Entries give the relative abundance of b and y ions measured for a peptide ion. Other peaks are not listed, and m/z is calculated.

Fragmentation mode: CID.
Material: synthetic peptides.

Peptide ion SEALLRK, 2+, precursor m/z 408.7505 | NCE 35
147.113, 0.08 <y1>; 217.082, 0.41 <b2>; 288.119, 0.32 <b3>; 300.713, 0.55 <y5^2+>; 303.214, 0.12 <y2>;
335.698, 0.03 <b6^2+>; 365.235, 0.12 <y6^2+>; 401.203, 0.08 <b4>; 416.298, 0.31 <y3>; 514.287, 0.02 <b5>;
529.382, 0.34 <y4>; 600.419, 1.00 <y5>; 670.388, 0.20 <b6>; 729.462, 0.01 <y6>

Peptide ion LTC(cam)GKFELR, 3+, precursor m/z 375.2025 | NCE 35
175.119, 0.09 <y1>; 209.126, 0.01 <y3^2+>; 215.139, 0.16 <b2>; 280.647, 0.01 <b5^2+>; 282.661, 0.03 <y4^2+>;
288.203, 0.10 <y2>; 346.708, 0.03 <y5^2+>; 354.181, 0.07 <b6^2+>; 417.246, 0.03 <y3>; 418.702, 0.01 <b7^2+>;
432.191, 0.02 <b4>; 455.234, 1.00 <y7^2+>; 475.244, 0.01 <b8^2+>; 505.758, 0.63 <y8^2+>; 560.286, 0.01 <b5>;
564.314, 0.07 <y4>; 692.409, 0.01 <y5>; 707.354, 0.01 <b6>; 749.430, 0.01 <y6>

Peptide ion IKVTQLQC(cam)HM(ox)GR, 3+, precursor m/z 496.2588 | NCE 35
171.131, 0.01 <b3^2+>; 175.119, 0.01 <y1>; 190.092, 0.01 <y3^2+>; 232.140, 0.01 <y2>; 242.186, 0.07 <b2>;
258.621, 0.01 <y4^2+>; 285.684, 0.01 <b5^2+>; 338.636, 0.01 <y5^2+>; 341.255, 0.03 <b3>; 342.226, 0.01 <b6^2+>;
379.176, 0.01 <y3>; 402.666, 0.01 <y6^2+>; 406.255, 0.01 <b7^2+>; 442.302, 0.01 <b4>; 459.208, 0.07 <y7^2+>;
486.271, 0.01 <b8^2+>; 516.235, 0.02 <y4>; 523.237, 0.02 <y8^2+>; 554.800, 0.01 <b9^2+>; 570.361, 0.01 <b5>;
573.761, 0.22 <y9^2+>; 623.295, 1.00 <y10^2+>; 628.318, 0.01 <b10^2+>; 676.265, 0.03 <y5>; 683.445, 0.01 <b6>;
687.342, 0.08 <y11^2+>; 804.324, 0.01 <y6>; 811.504, 0.01 <b7>; 917.408, 0.01 <y7>; 971.534, 0.01 <b8>;
1045.467, 0.01 <y8>

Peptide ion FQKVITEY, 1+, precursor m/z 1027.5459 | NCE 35
311.124, 0.01 <y2>; 404.229, 0.07 <b3>; 412.171, 0.01 <y3>; 503.298, 0.36 <b4>; 525.255, 0.01 <y4>;
616.382, 0.54 <b5>; 624.324, 0.01 <y5>; 717.429, 0.25 <b6>; 752.419, 0.23 <y6>; 846.472, 1.00 <b7>;
880.477, 0.01 <y7>